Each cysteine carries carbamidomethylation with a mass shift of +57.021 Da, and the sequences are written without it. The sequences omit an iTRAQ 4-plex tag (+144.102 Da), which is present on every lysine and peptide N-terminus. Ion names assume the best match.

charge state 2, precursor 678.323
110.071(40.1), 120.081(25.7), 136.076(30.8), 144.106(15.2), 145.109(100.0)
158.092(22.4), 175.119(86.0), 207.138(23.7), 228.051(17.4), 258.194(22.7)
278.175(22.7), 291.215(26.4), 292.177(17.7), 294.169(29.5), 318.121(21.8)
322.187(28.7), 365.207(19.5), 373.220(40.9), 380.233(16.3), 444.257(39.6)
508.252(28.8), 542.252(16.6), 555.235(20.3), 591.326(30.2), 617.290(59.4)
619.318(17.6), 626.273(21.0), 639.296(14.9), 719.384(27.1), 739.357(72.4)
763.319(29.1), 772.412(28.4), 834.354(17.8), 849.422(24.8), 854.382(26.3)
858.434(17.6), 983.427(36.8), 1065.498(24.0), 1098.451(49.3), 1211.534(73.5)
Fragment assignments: {"175.119": "y1", "555.235": "y4", "626.273": "y5", "739.357": "y6", "854.382": "y7", "983.427": "y8", "1098.451": "y9", "258.194": "b1", "373.220": "b2", "617.290": "b4", "858.434": "b7", "158.092": "y1-NH3", "318.121": "y2-NH3", "136.076": "immonium Y", "145.109": "cleaved tag"}
Suggested sequence: LDEDLAGYCR [secure]
Explained intensity: 49%
Bonds covered: 8 of 9
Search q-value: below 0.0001
Taxon: Mus musculus
Precursor neutral mass: 1354.631 Da
Order not fixed by the main ion series: Y8-C9

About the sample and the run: The material is from Mus musculus. Experimental condition: material: sperm; itraq mix: Cmtm4 knockout and wild type. Proteins were cut into peptides with trypsin. The peptides were measured on Q Exactive.